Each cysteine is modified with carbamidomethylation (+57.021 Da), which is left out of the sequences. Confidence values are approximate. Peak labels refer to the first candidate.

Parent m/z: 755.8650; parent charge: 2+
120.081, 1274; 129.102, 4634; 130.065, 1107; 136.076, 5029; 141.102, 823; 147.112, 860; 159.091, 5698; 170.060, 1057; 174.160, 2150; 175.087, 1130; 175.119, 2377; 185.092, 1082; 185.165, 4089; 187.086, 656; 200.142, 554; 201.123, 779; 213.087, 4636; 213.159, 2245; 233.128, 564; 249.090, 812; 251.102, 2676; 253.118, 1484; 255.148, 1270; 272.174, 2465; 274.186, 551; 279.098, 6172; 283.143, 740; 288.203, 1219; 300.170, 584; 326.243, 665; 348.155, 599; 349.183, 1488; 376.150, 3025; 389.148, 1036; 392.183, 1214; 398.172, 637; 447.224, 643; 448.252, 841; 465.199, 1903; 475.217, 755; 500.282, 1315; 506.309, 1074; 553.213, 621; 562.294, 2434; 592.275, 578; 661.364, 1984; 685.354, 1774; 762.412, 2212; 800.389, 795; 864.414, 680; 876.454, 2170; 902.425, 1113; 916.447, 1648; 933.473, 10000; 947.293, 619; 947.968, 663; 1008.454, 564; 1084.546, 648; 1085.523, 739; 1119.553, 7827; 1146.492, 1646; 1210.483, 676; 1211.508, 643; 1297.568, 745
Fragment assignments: 175.12 (y1 +R) | 349.18 (y3 +SS) | 448.25 (y4 +V) | 562.29 (y5 +N) | 661.36 (y6 +V) | 762.41 (y7 +T) | 876.45 (y8 +N) | 933.47 (y9 +G) | 1119.55 (y10 +W) | 279.10 (b2 +YD) | 392.18 (b3 +I) | 916.45 (y9-NH3) | 251.10 (a2) | 201.12 (int. TV) | 272.17 (int. IW-CO) | 300.17 (int. IW) | 136.08 (imm(Y)) | 159.09 (imm(W))
Best hit: YDIWGNTVNVSSR - 99%
Modifications: none | Calculated monoisotopic mass: 1509.7212 Da | Precursor error: -3.8 ppm | Backbone bonds with an ion: 10 of 12 | From protein: Adenylate cyclase type 6 (ADCY6, O43306) | Protein positions: 1104-1116 | Taxon: Homo sapiens | Neutral mass: 1509.715 Da | Specificity: one end was not made by the enzyme

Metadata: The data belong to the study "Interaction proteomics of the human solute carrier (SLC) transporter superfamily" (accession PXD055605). The material is from Homo sapiens. Affinity purification–mass spectrometry map of protein interactors for about 400 human solute carrier transporters, each expressed as a doxycycline-inducible strep-HA-tagged bait in HEK 293 cells. This subset holds two biological replicate pulldowns of a single bait, SLC15A3. Proteins were cut into peptides with trypsin. Instrument used: Q Exactive. Fragmentation used: HCD.